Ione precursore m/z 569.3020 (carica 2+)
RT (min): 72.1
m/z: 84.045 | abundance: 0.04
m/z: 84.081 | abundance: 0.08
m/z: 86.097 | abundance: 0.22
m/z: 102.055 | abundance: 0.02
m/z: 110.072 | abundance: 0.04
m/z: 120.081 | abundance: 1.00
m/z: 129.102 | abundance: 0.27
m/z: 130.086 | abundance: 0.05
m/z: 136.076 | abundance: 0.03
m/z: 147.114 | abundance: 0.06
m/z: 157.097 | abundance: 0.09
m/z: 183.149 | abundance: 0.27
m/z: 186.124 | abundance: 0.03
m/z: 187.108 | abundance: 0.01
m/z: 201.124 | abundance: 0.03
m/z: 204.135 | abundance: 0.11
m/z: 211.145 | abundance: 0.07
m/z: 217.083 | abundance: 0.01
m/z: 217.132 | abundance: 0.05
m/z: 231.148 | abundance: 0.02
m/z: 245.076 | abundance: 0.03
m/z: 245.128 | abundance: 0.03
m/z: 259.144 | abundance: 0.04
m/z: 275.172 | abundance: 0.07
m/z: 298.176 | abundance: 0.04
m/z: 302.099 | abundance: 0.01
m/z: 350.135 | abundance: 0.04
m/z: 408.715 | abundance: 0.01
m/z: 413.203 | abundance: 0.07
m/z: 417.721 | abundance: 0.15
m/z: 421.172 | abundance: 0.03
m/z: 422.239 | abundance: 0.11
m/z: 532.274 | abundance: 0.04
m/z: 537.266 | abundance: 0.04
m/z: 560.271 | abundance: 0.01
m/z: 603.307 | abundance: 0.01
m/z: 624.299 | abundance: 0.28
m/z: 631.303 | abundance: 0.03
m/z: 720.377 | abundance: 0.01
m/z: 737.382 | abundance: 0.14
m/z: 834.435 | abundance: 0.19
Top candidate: GVFPISDFAGK
Reliability: almost certain
Modified residues: none; Elemental formula: C54H80N12O15; Calculated mass: 1136.5866 Da; Share of listed intensity explained: 93%; Bond coverage: 9 of 10; Protein: DNA-directed RNA polymerase subunit beta (rpoB, N0BCF3)
Annotation:
  84.081 immonium K-17
  86.097 immonium L/I
  120.081 immonium F
  129.102 a2
  130.086 y1-17
  147.114 y1
  157.097 b2
  183.149 internal-PI-28
  186.124 y2-18
  187.108 y2-17
  201.124 internal-IS
  204.135 y2
  211.145 internal-PI
  217.132 internal-FP-28
  245.128 internal-FP
  275.172 y3
  298.176 internal-PIS
  350.135 internal-SDF
  408.715 y8-18^2+
  413.203 internal-PISD
  417.721 y8^2+
  421.172 internal-SDFA
  422.239 y4
  532.274 y10-17^2+
  537.266 y5
  560.271 internal-PISDF
  624.299 y6
  737.382 y7
  834.435 y8

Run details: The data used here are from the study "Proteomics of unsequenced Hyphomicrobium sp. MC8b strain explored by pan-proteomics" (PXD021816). Origin (species): Hyphomicrobium sp. MC8b. Proteolytic enzyme: trypsin. Data acquired on Q Exactive HF.